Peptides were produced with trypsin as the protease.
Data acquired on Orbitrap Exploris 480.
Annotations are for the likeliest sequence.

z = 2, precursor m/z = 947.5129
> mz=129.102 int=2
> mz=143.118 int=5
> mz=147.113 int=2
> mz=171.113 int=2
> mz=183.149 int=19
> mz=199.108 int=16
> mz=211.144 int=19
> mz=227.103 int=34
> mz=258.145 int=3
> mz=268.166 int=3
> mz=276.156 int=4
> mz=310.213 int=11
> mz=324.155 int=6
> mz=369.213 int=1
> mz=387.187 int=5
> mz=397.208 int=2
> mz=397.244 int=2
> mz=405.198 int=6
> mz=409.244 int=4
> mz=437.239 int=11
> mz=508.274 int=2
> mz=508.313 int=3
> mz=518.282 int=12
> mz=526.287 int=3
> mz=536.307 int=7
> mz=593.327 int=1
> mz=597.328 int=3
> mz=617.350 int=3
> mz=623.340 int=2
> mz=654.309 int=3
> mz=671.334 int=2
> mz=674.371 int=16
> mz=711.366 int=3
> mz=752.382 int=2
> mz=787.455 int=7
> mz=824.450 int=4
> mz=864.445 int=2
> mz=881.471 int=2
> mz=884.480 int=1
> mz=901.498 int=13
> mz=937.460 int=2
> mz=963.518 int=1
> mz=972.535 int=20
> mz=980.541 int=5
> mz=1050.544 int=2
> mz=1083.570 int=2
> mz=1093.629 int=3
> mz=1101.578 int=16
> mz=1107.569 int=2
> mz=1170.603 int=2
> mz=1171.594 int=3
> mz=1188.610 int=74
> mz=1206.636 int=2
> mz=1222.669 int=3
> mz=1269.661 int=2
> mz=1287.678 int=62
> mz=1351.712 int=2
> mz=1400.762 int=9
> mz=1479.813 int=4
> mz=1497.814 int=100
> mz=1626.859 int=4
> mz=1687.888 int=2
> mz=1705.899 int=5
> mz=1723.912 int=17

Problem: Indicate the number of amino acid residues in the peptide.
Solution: It has 18 residues.

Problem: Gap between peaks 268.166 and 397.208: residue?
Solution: Measured gap 129.042 versus residue mass 129.043: a match to glutamate (E).

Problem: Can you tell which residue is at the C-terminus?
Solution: Lysine, K.

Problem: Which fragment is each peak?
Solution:
m/z 147.113: y1 +K
m/z 276.156: y2 +E
m/z 405.198: y3 +E
m/z 518.282: y4 +I
m/z 617.350: y5 +V
m/z 674.371: y6 +G
m/z 787.455: y7 +L
m/z 901.498: y8 +N
m/z 972.535: y9 +A
m/z 1101.578: y10 +E
m/z 1188.610: y11 +S
m/z 1287.678: y12 +V
m/z 1400.762: y13 +I
m/z 1497.814: y14 +P
m/z 1626.859: y15 +E
m/z 1723.912: y16 +P
m/z 171.113: b2 +GI
m/z 268.166: b3 +P
m/z 397.208: b4 +E
m/z 1107.569: b11
m/z 129.102: y1-H2O
m/z 258.145: y2-H2O
m/z 387.187: y3-H2O
m/z 884.480: y8-NH3
m/z 1083.570: y10-H2O
m/z 1170.603: y11-H2O
m/z 1269.661: y12-H2O
m/z 1479.813: y14-H2O
m/z 1705.899: y16-H2O
m/z 143.118: a2
m/z 369.213: a4
m/z 183.149: internal IP-CO
m/z 199.108: internal PE-CO
m/z 211.144: internal IP
m/z 227.103: internal PE
m/z 310.213: internal PIV
m/z 324.155: internal PEP
m/z 397.244: internal PIVS
m/z 437.239: internal IPEP
m/z 526.287: internal PIVSE
m/z 536.307: internal PEPIV
m/z 623.340: internal PEPIVS

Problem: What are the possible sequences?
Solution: GIPEPIVSEANLGVIEEK
P(correct): 99%

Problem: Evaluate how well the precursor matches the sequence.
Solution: Taking 947.5120 as the calculated m/z, the error equals +0.9 ppm.

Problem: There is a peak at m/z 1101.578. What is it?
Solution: m/z 1101.578 is labelled y10, which refers to the last 10 residues (EANLGVIEEK), charge 1+.